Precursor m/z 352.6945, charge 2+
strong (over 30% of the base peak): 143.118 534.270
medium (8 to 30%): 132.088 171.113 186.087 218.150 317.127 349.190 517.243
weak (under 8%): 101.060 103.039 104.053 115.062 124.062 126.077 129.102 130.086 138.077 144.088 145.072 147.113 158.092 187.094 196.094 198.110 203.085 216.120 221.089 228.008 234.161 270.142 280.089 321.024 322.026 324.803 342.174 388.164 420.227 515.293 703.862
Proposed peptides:
1. GINAMAK | 0.90
Chemical formula: C29H53N9O9S | Bond coverage: 5 of 6 | From protein: Large ribosomal subunit protein bL28 (rpmB, P72851) | Residues: 63-69 | Precursor neutral mass: 703.374 Da | Stretches of unproven order: G1-I2
Annotated peaks: 147.11 y1 +K, 218.15 y2 +A, 349.19 y3 +M, 420.23 y4 +A, 534.27 y5 +N, 171.11 b2 +GI, 129.10 y1-18, 130.09 y1-17, 517.24 y5-17, 143.12 a2, 158.09 NA-28 internal, 186.09 NA internal, 203.09 AM internal, 317.13 NAM internal, 388.16 NAMA internal, 104.05 immonium M

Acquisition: Sample source (organism): Synechocystis sp. PCC 6803. The study combined ribosome profiling and deep proteomics to identify nested genes in the cyanobacterium Synechocystis sp. PCC 6803. FLAG-tagged proteins, including nested-gene products and their host-gene products, with sfGFP-FLAG as control, were expressed from a rhamnose-inducible plasmid and subjected to anti-FLAG co-immunoprecipitation in triplicate. Conditions of this sample: strain: PCC 6803 wild type; material: cells; genotype: wild type carrying rhamnose-inducible FLAG-tagged protein plasmid; medium: CD medium, high-density cultivation; time: 24 h after rhamnose induction; extract: anti-FLAG co-immunoprecipitation eluate. Digestion protease: trypsin. The experiment used Q Exactive HF as its mass spectrometer. Peaks come from MaxQuant's processed lists, in which most multiply charged fragments are given as 1+.